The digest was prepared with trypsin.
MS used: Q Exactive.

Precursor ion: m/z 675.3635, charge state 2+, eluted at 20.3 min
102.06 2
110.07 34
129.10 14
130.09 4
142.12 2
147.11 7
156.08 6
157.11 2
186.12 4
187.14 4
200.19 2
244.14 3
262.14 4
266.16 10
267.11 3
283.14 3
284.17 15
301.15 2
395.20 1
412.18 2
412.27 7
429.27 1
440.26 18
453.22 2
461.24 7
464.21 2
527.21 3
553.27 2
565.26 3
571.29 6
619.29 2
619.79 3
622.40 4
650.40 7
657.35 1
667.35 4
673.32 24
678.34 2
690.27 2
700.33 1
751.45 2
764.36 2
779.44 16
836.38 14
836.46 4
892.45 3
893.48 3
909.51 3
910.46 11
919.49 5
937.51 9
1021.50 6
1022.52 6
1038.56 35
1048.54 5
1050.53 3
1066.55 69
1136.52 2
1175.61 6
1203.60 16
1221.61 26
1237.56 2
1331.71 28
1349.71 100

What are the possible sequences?
#1 RSPVPIEGTEHK | 0.99

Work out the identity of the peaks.
p 1349.71
b10 1066.55
a10 1038.56
imm(H) 110.07
b4 440.26
b7 779.44
b11 1203.60
y2 284.17
y1-H2O 129.10
y8 910.46
y2-H2O 266.16
b9 937.51
y1 147.11
a4 412.27
b6 650.40
y11-H2O 1175.61
y5 571.29
b10-H2O 1048.54
b9-H2O 919.49
a6 622.40
y1-NH3 130.09
b8 836.46
b2 244.14
a9 909.51
internal EH 267.11
y8-H2O 892.45
a7 751.45
imm(E) 102.06
y5-H2O 553.27
y6 700.33
y3-H2O 395.20

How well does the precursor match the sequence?
The error is +1.9 ppm, given a calculated m/z of 675.3622.

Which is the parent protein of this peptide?
NADPH-dependent glutamate synthase (sudA, A0A0B7GTF1, Treponema phagedenis), residues 409 to 420.

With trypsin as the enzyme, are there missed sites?
1 in total, after R1.